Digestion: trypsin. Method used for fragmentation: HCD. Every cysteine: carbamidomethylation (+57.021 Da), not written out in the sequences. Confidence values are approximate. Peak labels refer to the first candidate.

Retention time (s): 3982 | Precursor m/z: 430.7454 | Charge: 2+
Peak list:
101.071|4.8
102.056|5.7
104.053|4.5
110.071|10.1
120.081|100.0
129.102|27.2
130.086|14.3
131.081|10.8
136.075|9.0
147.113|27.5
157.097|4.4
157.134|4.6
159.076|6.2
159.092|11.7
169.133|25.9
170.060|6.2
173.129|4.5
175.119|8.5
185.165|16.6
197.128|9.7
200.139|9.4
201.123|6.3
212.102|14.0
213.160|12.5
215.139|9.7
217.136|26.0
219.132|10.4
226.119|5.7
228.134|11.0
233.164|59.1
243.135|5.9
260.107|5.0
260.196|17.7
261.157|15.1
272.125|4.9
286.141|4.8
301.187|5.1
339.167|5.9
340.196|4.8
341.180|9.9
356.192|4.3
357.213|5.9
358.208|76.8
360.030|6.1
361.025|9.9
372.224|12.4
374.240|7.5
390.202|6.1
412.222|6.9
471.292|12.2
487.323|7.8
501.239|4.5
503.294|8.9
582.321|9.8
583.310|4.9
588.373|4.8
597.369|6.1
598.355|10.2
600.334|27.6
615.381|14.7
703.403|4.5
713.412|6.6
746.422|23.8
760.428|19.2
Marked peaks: y1 at 147.113 | y3 at 358.208 | y4 at 471.292 | y6 at 713.412 | y6++ at 357.213 | b2 at 261.157 | b3 at 390.202 | b5 at 600.334 | y1-H2O at 129.102 | y1-NH3 at 130.086 | y3-H2O at 340.196 | y3-NH3 at 341.180 | y5-NH3 at 583.310 | a2 at 233.164 | internal PN at 212.102 | internal IE-CO at 215.139 | internal IE at 243.135 | immonium E at 102.056 | immonium F at 120.081
Match: FIELPNK
Confidence in the match: 0.99
Other possibilities: none in contention
Modifications: none | Elemental formula: C41H65N9O11 | Monoisotopic mass: 859.4804 Da | Precursor mass error: -4.8 ppm | Intensity explained: 51% | Backbone bonds with an ion: 6 of 6